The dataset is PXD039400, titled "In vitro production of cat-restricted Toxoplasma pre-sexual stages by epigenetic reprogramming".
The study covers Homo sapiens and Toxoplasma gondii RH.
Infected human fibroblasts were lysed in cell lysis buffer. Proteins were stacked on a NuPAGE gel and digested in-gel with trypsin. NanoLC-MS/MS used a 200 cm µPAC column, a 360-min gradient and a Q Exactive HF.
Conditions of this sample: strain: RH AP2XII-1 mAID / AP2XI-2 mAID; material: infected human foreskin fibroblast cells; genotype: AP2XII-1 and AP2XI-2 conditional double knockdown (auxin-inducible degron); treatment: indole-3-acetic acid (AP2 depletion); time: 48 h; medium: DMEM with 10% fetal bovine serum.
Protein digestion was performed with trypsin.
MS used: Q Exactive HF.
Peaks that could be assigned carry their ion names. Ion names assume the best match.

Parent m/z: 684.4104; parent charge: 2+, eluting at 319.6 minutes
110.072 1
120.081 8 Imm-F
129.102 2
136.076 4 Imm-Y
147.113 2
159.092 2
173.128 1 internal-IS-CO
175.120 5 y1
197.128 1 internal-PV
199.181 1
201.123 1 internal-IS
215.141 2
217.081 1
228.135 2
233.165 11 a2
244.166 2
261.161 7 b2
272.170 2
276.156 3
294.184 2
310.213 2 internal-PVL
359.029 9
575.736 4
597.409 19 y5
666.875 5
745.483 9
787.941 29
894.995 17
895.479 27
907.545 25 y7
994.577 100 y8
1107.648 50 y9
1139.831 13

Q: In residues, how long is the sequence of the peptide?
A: Peptide length = 11 residues.

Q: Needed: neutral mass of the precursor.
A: 1366.806 Da, i.e. (m/z − 1.00728) × 2.

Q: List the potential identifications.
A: LFISYFPVLLR
Assignment confidence: confident, 99%

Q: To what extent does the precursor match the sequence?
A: With a calculated m/z of 684.4079, the error comes to +3.6 ppm.

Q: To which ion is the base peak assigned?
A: m/z 994.577: y8, the last 8 residues (SYFPVLLR), charge 1+.